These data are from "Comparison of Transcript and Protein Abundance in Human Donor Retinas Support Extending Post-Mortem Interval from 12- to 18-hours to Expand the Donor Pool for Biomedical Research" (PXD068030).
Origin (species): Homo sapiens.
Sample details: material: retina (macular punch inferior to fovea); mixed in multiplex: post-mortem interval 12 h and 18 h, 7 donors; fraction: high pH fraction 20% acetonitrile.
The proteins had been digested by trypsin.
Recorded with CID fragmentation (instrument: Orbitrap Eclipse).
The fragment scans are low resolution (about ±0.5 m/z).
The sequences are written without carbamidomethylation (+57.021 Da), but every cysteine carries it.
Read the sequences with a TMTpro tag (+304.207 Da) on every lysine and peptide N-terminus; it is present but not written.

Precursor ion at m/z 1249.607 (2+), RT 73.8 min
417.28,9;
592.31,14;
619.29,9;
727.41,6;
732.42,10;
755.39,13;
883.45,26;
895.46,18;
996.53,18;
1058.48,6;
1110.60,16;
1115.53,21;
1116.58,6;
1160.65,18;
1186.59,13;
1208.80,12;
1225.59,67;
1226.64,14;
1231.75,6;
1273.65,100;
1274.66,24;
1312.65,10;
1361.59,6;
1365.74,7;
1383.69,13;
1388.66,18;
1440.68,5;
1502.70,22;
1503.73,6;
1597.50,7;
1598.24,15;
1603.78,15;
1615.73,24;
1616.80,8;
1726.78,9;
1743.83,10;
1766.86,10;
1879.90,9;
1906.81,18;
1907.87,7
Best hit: ASEYQLNDSAGYYLSDLER 0.99
Theoretical neutral mass: 2497.1934 Da | Share of listed intensity explained: 90% | From protein: Guanine nucleotide-binding protein G(t) subunit alpha-1 (GNAT1, P11488) | Neutral mass: 2497.199 Da
Fragment ions:
y3: 417.28
y5: 619.29
y6: 732.42
y7: 895.46
y8: 1058.48
y9: 1115.53
y10: 1186.59
y11: 1273.65
y12: 1388.66
y13: 1502.70
y14: 1615.73
y15: 1743.83
y16: 1906.81
b3: 592.31
b4: 755.39
b5: 883.45
b6: 996.53
b7: 1110.60
b8: 1225.59
b9: 1312.65
b10: 1383.69
b11: 1440.68
b12: 1603.78
b13: 1766.86
b14: 1879.90
y15-17: 1726.78
b10-18: 1365.74
a4: 727.41
y9 iso1: 1116.58
b8 iso1: 1226.64
y11 iso1: 1274.66
y13 iso1: 1503.73
y14 iso1: 1616.80
y16 iso1: 1907.87